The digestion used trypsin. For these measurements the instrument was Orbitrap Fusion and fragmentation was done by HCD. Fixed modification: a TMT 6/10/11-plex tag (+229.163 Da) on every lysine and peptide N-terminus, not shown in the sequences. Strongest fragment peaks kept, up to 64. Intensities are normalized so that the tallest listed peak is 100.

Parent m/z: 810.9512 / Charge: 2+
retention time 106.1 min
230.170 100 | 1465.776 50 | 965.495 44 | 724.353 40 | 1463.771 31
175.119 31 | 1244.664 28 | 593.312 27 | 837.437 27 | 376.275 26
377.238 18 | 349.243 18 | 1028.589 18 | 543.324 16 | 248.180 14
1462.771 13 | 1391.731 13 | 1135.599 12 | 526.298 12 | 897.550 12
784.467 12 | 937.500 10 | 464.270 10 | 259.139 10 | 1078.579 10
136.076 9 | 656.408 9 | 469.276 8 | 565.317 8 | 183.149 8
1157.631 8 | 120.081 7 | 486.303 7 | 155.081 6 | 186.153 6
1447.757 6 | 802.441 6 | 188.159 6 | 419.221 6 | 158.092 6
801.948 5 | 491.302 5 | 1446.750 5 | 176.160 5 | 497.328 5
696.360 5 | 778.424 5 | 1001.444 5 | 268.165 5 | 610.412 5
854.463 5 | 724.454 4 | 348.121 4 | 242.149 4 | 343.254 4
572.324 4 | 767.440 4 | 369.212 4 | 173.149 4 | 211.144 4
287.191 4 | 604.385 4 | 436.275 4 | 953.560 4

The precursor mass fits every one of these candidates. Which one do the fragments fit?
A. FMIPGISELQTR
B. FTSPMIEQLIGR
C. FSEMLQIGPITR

Result: C, FSEMLQIGPITR.

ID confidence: 0.99
Annotated peaks:
| m/z | ion |
|---|---|
| 120.081 | F immonium |
| 155.081 | internal-GP |
| 158.092 | y_1-NH3 |
| 175.119 | y_1 |
| 183.149 | internal-PI-CO |
| 211.144 | internal-PI |
| 230.170 | cleaved tag |
| 242.149 | internal-LQ |
| 259.139 | y_2-NH3 |
| 268.165 | internal-IGP |
| 348.121 | internal-SEM |
| 349.243 | a_1 |
| 369.212 | internal-GPIT |
| 377.238 | b_1 |
| 436.275 | a_2 |
| 464.270 | b_2 |
| 469.276 | y_4-NH3 |
| 486.303 | y_4 |
| 526.298 | y_5-NH3 |
| 543.324 | y_5 |
| 565.317 | a_3 |
| 593.312 | b_3 |
| 656.408 | y_6 |
| 696.360 | a_4 |
| 724.353 | b_4 |
| 767.440 | y_7-NH3 |
| 784.467 | y_7 |
| 801.948 | precursor-H2O²⁺ |
| 802.441 | precursor-NH3²⁺ |
| 837.437 | b_5 |
| 897.550 | y_8 |
| 937.500 | a_6 |
| 965.495 | b_6 |
| 1028.589 | y_9 |
| 1078.579 | b_7 |
| 1135.599 | b_8 |
| 1157.631 | y_10 |
| 1244.664 | y_11 |